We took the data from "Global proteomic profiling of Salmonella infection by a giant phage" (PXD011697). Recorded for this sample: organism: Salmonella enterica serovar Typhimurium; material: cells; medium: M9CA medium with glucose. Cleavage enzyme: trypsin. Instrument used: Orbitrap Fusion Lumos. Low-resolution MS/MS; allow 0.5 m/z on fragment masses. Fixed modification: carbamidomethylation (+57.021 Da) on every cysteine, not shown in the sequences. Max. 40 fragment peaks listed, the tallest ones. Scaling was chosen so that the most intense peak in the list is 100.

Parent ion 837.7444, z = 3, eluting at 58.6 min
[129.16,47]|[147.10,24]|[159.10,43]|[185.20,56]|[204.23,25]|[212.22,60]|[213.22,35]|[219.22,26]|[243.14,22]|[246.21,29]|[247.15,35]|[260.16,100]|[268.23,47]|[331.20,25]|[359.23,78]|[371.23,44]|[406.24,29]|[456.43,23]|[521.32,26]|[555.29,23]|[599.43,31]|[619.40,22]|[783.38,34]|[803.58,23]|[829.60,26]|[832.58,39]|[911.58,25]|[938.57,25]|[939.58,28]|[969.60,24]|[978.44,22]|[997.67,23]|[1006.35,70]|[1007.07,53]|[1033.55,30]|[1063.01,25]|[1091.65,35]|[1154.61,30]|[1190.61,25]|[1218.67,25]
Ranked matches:
* ASATGLGGTDQKIDGDLKFDDTTGK	highly likely
Mods: none | Calculated mass: 2510.2136 Da | Mass error: -0.9 ppm | Intensity explained: 40% | Bond coverage: 12 of 24 | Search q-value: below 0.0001 | Order taken from the database: A1-S2, A3-T4, G7-T9, D10-L17
Fragment matches:
[129.16,47] "y1-H2O+"|[147.10,24] "y1+"|[159.10,43] "b2+"|[185.20,56] "?"|[204.23,25] "y2+"|[212.22,60] "b3-H2O+"|[213.22,35] "?"|[219.22,26] "?"|[243.14,22] "?"|[246.21,29] "?"|[247.15,35] "?"|[260.16,100] "?"|[268.23,47] "?"|[331.20,25] "b4+"|[359.23,78] "?"|[371.23,44] "?"|[406.24,29] "y4+"|[456.43,23] "y8++"|[521.32,26] "y5+"|[555.29,23] "?"|[599.43,31] "y16+++"|[619.40,22] "y6-NH3+"|[783.38,34] "y7+"|[803.58,23] "?"|[829.60,26] "?"|[832.58,39] "?"|[911.58,25] "y8+"|[938.57,25] "b19++"|[939.58,28] "?"|[969.60,24] "?"|[978.44,22] "?"|[997.67,23] "?"|[1006.35,70] "y19++"|[1007.07,53] "?"|[1033.55,30] "?"|[1063.01,25] "y20++"|[1091.65,35] "?"|[1154.61,30] "b23++"|[1190.61,25] "?"|[1218.67,25] "?"